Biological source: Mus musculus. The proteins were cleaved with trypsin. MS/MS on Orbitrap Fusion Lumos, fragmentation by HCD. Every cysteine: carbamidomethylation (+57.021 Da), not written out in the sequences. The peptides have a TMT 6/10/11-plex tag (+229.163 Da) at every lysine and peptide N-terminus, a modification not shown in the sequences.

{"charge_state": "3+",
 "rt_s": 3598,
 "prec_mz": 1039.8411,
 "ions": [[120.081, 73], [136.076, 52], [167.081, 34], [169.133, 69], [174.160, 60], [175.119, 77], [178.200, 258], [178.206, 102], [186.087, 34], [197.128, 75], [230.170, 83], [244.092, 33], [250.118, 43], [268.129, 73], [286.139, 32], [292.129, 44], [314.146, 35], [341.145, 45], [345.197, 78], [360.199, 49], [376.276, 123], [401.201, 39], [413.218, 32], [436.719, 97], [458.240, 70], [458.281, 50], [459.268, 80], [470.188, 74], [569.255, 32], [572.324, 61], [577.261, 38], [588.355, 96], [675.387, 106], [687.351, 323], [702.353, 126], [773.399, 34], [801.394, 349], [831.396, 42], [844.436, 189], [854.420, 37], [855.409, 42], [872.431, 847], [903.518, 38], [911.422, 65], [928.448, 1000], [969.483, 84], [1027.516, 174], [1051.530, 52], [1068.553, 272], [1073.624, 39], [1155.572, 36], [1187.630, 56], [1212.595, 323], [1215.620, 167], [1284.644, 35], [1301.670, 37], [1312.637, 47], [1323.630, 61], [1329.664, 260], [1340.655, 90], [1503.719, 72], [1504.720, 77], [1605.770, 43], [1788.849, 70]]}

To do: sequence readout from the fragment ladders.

Precursor: m/z 1039.8411; charge: 3+; neutral mass: 3116.501 Da.

From a start of water plus a proton (19.018), the y ions read from the C-terminal end:
y1 175.119: +156.101 = R
y3 360.199: +185.080 = possibly A + N, or G + Q
y4 459.268: +99.069 = V
y6 702.353: +243.085 = possibly D + Q, or E + N, or G + W
y7 831.396: +129.043 = E
y8 928.448: +97.052 = P
y9 1027.516: +99.068 = V
y10 1155.572: +128.056 = Q
y11 1212.595: +57.023 = G
y12 1340.655: +128.060 = Q
y13 1503.719: +163.064 = Y
y ion 1788.849: +285.130 = possibly E + R, or V + W
Whole peptide (MH+) minus the last y ion: 1328.66 = a gap (residues unknown)

b series, N-terminal end first, starting from the mass of a proton (1.007):
b1 345.197: +344.190 = D with the terminal +229.16
b2 458.281: +113.084 = L/I
b3 572.324: +114.043 = N
b4 687.351: +115.027 = D
b5 801.394: +114.043 = N
b6 872.431: +71.037 = A
b7 969.483: +97.052 = P
b8 1068.553: +99.070 = V
b9 1215.620: +147.067 = F
b10 1329.664: +114.044 = N

Reading, N- to C-terminus: DLNDNAPVFN<gap 285.130>YQGQVPE<gap 243.085>V<gap 185.080>R (unresolved stretches are given as masses). Leu and Ile weigh the same, so both are written L.

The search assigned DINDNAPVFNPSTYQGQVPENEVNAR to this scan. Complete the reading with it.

285.130 Da is PST, whose residues add up to 285.132.
243.085 Da is NE, whose residues add up to 243.086.
185.080 Da is NA, whose residues add up to 185.080.
Whole peptide: calculated 3116.500 Da, measured 3116.501.

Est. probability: 0.99
Fragment assignments: 928.45 is y8 | 872.43 is b6 | 801.39 is b5 | 687.35 is b4 | 1212.60 is y11 | 1068.55 is b8 | 1329.66 is b10 | 844.44 is a6 | 1027.52 is y9 | 1215.62 is b9 | 702.35 is y6 | 1340.66 is y12 | 969.48 is b7 | 230.17 is cleaved tag | 459.27 is y4 | 345.20 is b1 | 175.12 is y1 | 1504.72 is y13 iso1 | 197.13 is internal PV | 470.19 is internal PENE | 268.13 is internal PST-H2O | 120.08 is Imm-F | 1503.72 is y13 | 1788.85 is y16 | 458.24 is internal PVFN | 169.13 is internal PV-CO | 911.42 is y8-NH3 | 572.32 is b3 | 1323.63 is y12-NH3 | 1187.63 is a9 | 1051.53 is b8-NH3 | 136.08 is Imm-Y | 458.28 is b2 | 360.20 is y3 | 1312.64 is b10-NH3 | 341.15 is internal PEN | 292.13 is internal YQ | 831.40 is y7 | 855.41 is b6-NH3 | 577.26 is internal PSTYQ | 1301.67 is a10 | 854.42 is b6-H2O | 1155.57 is y10 | 314.15 is internal QGQ | 186.09 is internal NA | 773.40 is a5 | 244.09 is internal EN | 286.14 is internal PST | 569.26 is internal PENEV